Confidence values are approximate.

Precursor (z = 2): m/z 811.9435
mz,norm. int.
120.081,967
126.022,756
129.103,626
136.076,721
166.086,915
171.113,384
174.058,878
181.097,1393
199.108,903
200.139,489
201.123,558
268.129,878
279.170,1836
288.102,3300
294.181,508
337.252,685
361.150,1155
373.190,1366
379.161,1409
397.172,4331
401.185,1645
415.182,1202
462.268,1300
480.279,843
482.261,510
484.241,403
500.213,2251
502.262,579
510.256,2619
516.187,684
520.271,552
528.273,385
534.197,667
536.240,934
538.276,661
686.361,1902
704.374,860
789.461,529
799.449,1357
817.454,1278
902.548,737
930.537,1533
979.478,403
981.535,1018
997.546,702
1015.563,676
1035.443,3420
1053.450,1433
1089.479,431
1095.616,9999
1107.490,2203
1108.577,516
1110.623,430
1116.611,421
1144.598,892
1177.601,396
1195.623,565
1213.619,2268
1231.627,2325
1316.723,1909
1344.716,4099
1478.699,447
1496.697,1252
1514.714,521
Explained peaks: 120.08 [Imm-F]; 136.08 [Imm-Y]; 166.09 [y1]; 171.11 [PT-CO internal]; 181.10 [PT-H2O internal]; 199.11 [PT internal]; 201.12 [SL internal]; 279.17 [y2]; 397.17 [b4-H2O]; 415.18 [b4]; 482.26 [b9-H2O²⁺]; 510.26 [b5-H2O]; 704.37 [PSRLYS internal]; 981.54 [b9]; 1095.62 [y9]; 1116.61 [a10]; 1144.60 [b10]; 1213.62 [b11-H2O]; 1231.63 [b11]; 1316.72 [a12]; 1344.72 [b12]
Best match: (ac)-SSPTIPSRLYSLLF
Posterior probability: 99%
Modifications: acetylation on the N-terminus; Chemical formula: C76H119N17O22; Calculated monoisotopic mass: 1621.8716 Da; Matched intensity: 48%; Bond coverage: 7 of 13; Protein's organism: Mus musculus; Neutral mass: 1621.872 Da; Order not fixed by the main ion series: S1-T4, P6-L9

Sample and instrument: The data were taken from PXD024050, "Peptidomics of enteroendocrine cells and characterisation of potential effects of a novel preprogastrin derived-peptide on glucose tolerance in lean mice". The biological source of the sample is Mus musculus. Enzyme field: none; sample not digested. Acquisition instrument: Q Exactive.